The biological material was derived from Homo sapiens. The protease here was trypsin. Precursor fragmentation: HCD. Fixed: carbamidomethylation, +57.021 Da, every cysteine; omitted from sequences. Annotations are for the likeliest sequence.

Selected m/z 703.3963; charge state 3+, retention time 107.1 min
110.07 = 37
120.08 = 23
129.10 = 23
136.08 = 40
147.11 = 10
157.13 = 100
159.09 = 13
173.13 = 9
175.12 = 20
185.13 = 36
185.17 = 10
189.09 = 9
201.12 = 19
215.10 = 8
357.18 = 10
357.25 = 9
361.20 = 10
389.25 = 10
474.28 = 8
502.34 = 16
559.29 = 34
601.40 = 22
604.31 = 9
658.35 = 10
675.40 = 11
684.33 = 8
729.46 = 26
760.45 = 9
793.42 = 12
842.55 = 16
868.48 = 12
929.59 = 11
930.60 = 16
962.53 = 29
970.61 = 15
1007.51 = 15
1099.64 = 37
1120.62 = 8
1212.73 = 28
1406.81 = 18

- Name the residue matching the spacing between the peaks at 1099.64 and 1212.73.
  It works out to 113.09, which fits leucine or isoleucine (L/I) (residue mass 113.08).

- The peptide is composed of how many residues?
  The peptide is 19 residues long.

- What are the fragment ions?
  175.12	y_1 +R
389.25	y_3 +TL
502.34	y_4 +L
601.40	y_5 +V
729.46	y_6 +Q
842.55	y_7 +L
970.61	y_8 +Q
1099.64	y_9 +E
1212.73	y_10 +L
675.40	y_11++ +H
1406.81	y_12 +G
760.45	y_13++ +L
868.48	y_15++ +SE
962.53	y_17++ +ST
185.13	b_2 +AL
157.13	a_2
173.13	int. LS-CO
189.09	int. ST
201.12	int. LS
110.07	imm. H

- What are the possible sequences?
  ALSTSELGHLEQLQVLTLR
Match confidence: 99%
Could also be: -

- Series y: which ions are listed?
  y1, y3, y4, y5, y6, y7, y8, y9, y10, y11, y12, y13, y15 and y17.

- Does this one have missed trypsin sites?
  No site was missed.

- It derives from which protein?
  Leucine-rich repeat neuronal protein 4 (LRRN4, Q8WUT4), residues 89 to 107.